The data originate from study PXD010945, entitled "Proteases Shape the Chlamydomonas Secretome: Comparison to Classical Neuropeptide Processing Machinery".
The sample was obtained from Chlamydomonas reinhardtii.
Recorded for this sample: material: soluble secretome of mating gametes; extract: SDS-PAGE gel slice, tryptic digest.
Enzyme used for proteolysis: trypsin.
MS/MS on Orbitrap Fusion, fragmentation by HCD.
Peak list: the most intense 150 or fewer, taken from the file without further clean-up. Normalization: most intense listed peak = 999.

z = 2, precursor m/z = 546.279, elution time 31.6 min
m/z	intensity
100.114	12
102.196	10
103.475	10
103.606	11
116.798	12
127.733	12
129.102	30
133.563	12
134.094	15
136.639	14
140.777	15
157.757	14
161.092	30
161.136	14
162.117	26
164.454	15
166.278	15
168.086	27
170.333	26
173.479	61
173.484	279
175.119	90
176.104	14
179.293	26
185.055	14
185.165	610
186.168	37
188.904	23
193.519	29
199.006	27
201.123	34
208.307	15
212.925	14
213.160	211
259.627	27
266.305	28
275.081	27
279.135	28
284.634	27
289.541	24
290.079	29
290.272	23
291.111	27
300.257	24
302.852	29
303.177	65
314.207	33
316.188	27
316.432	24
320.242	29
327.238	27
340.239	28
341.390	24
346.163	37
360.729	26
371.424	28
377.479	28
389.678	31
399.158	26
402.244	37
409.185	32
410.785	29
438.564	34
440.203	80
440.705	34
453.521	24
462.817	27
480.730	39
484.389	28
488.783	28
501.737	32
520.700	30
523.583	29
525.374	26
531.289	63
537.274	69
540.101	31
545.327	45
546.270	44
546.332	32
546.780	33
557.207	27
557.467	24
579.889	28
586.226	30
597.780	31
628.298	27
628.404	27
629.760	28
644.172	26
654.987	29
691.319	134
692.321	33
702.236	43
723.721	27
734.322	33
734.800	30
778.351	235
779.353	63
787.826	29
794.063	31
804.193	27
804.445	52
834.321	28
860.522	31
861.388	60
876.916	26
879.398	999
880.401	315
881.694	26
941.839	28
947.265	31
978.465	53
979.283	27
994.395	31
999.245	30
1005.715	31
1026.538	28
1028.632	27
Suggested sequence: LVTSC[+57.0215]EVQR
Reliability: almost certain, 99%
Also possible: nothing close
Mods: carbamidomethylation on C5
Molecular formula: C44H78N14O16S
Intensity explained: 55%
Protein match: Ubiquitin thioesterase (CHLRE_10g441500v5, A8IIC5)
Location: 178-186
Taxon: Chlamydomonas reinhardtii
Assigned peaks: 175.12: y1 | 185.17: a2 | 186.17: a2 iso1 | 201.12: int VT | 213.16: b2 | 290.08: int C[+57.0215]E | 303.18: y2 | 314.21: b3 | 346.16: y5 2+ | 389.68: y6 2+ | 402.24: y3 | 440.20: y7 2+ | 440.71: y7 2+ iso1 | 480.73: y8-H2O 2+ | 531.29: y4 | 537.27: precursor-H2O 2+ | 691.32: y5 | 692.32: y5 iso1 | 778.35: y6 | 779.35: y6 iso1 | 861.39: y7-H2O | 879.40: y7 | 880.40: y7 iso1 | 978.47: y8